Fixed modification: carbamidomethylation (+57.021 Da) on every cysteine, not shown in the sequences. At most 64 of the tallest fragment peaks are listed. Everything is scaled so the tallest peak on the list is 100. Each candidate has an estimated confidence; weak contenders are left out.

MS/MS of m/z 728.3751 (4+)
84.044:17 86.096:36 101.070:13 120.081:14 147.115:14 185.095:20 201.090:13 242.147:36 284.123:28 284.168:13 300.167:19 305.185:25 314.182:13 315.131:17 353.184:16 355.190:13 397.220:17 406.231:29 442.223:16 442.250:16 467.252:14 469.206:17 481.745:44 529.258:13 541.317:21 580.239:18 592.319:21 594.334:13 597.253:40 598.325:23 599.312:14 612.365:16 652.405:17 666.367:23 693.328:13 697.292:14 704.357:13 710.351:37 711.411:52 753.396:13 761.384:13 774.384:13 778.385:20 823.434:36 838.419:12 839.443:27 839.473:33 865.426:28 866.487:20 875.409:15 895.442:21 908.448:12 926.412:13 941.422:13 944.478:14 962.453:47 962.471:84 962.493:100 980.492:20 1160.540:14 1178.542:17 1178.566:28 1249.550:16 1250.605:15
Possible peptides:
  AEIQVGLQPGQGEQLLASEPSWWTTGK: 99%
Modified residues: none
Elemental formula: C130H200N34O42
Theoretical neutral mass: 2909.4559 Da
Precursor error: +5.3 ppm
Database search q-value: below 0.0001
Protein match: Damage-control phosphatase ARMT1 (ARMT1, Q9H993)
Position in protein: 405-431
Measured neutral mass: 2909.471 Da
Stretches of unproven order: A1-E2, I3-Q4, V5-G6, P9-Q11, G12-A17, S18-E19, T25-G26
Peak annotations: 86.096 (imm L/I), 147.115 (y1), 201.090 (b2), 305.185 (y3), 315.131 (internal-QGE), 406.231 (y4), 442.223 (b4), 469.206 (internal-PGQGE), 481.745 (y8^2), 592.319 (y5), 598.325 (b6), 711.411 (b7), 761.384 (y6-17), 778.385 (y6), 839.473 (b8), 865.426 (y7), 895.442 (y16^2), 944.478 (y8-18), 962.471 (y8), 1160.540 (y10-18), 1178.542 (y10)

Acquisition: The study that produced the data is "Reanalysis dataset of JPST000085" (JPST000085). Sampled organism(s): Homo sapiens. The sample: strain: 585A1 induced pluripotent stem cell line; material: cells. For digestion, trypsin was used. Recorded on TripleTOF 5600.